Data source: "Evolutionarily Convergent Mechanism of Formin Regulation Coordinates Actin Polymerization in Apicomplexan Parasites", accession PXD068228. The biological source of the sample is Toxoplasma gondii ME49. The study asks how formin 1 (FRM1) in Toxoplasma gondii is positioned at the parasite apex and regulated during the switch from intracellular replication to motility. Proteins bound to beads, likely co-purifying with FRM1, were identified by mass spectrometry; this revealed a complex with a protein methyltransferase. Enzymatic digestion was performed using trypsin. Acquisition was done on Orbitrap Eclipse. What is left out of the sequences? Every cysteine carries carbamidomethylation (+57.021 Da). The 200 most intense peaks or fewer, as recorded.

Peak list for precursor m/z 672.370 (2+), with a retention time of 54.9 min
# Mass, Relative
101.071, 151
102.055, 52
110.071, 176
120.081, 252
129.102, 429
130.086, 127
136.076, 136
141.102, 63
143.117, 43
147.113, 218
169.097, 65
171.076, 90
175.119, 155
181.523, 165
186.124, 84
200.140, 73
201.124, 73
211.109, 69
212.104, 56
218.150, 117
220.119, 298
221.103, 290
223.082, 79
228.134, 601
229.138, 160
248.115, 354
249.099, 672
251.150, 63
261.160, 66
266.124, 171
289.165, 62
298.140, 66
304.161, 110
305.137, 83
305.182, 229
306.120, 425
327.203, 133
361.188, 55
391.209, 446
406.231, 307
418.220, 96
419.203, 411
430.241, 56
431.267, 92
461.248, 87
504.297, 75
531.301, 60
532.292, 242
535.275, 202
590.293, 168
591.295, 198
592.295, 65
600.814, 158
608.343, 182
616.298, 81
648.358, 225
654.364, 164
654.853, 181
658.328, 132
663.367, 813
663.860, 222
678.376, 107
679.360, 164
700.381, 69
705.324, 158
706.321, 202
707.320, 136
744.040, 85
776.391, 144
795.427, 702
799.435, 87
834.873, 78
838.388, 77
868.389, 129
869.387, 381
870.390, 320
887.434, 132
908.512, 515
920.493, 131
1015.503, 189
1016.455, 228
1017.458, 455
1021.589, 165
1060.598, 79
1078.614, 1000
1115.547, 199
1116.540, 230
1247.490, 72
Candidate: QHGLIFLETSAK
Reliability: 99%
Lower-ranked matches: -
Mods: none; Calculated mass: 1342.7245 Da; Intensity explained: 54%; Bond coverage: 11 of 11; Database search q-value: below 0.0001; Protein match: Small GTPase Rab2, putative (TGME49_312050, A0A125YL14); Position in protein: 140-151; Neutral mass: 1342.725 Da
Ions assigned: 1078.614 (y10) | 663.367 (prec-H2O 2+) | 795.427 (y7) | 249.099 (b2-NH3) | 908.512 (y8) | 129.102 (y1-H2O) | 306.120 (b3-NH3) | 419.203 (b4-NH3) | 248.115 (b2-H2O) | 406.231 (y4) | 120.081 (imm F) | 532.292 (b5-NH3) | 305.182 (y3) | 648.358 (y6) | 663.860 (prec-NH3 2+) | 147.113 (y1) | 535.275 (y5) | 608.343 (y11 2+) | 110.071 (imm H) | 266.124 (b2) | 1021.589 (y9) | 679.360 (b6-NH3) | 101.071 (a1) | 920.493 (b8-H2O) | 130.086 (y1-NH3) | 218.150 (y2) | 678.376 (b6-H2O) | 418.220 (b4-H2O) | 431.267 (internal-GLIF) | 461.248 (b8-NH3 2+) | 305.137 (b3-H2O) | 1060.598 (y10-H2O) | 200.140 (y2-H2O) | 201.124 (y2-NH3) | 261.160 (internal-IF) | 531.301 (b5-H2O) | 102.055 (imm E)